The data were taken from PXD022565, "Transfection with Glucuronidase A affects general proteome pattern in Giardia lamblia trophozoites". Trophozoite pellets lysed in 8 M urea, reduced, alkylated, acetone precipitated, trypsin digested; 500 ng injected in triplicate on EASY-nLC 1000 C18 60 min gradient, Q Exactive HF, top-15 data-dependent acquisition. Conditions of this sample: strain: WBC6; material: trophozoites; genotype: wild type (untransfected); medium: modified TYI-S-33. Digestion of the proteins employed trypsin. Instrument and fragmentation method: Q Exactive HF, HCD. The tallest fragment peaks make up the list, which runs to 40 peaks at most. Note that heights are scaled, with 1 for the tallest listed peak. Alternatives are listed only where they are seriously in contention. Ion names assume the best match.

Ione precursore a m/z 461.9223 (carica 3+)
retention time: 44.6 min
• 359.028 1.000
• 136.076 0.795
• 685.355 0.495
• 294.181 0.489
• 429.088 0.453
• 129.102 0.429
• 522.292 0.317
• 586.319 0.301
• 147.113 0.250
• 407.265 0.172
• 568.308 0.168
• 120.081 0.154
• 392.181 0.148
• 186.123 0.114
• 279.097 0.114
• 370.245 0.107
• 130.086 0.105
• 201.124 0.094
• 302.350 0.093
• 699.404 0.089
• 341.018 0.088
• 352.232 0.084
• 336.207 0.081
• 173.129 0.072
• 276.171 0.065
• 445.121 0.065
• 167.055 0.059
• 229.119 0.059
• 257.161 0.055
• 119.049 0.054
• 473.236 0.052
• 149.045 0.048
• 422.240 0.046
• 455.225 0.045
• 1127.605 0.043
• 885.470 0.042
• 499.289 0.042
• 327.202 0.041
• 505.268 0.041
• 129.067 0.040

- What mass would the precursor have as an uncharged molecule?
  Neutral mass = 3 × (m/z − 1.00728) = 1382.745 Da.

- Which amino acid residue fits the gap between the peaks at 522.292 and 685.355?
  Gap of 163.063 observed, consistent with residue mass 163.063 for tyrosine (Y).

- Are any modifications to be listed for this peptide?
  No.

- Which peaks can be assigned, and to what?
  147.11 is y1+; 294.18 is y2+; 407.27 is y3+; 522.29 is y4+; 685.36 is y5+; 885.47 is y7+; 1127.61 is y9+; 129.07 is b2+; 257.16 is b3+; 370.25 is b4+; 499.29 is b5+; 586.32 is b6+; 699.40 is b7+; 129.10 is y1-H2O+; 130.09 is y1-NH3+; 276.17 is y2-H2O+; 505.27 is y4-NH3+; 120.08 is b3-H2O++; 352.23 is b4-H2O+; 568.31 is b6-H2O+; 173.13 is SL-CO internal; 186.12 is GK internal; 201.12 is SL internal; 229.12 is DI internal; 279.10 is YD internal; 392.18 is LYD internal; 136.08 is imm. Y

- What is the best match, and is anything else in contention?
    AGKIESLYDIFK [99%]

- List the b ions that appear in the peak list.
  b2, b3, b4, b5, b6 and b7.

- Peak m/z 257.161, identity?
  m/z 257.161: b3+, the first 3 residues (AGK), charge 1+.

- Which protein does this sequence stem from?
  Small ribosomal subunit protein uS5 (QR46_1976, A0A132NV98), residues 54 to 65.

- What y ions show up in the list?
  y1, y2, y3, y4, y5, y7 and y9.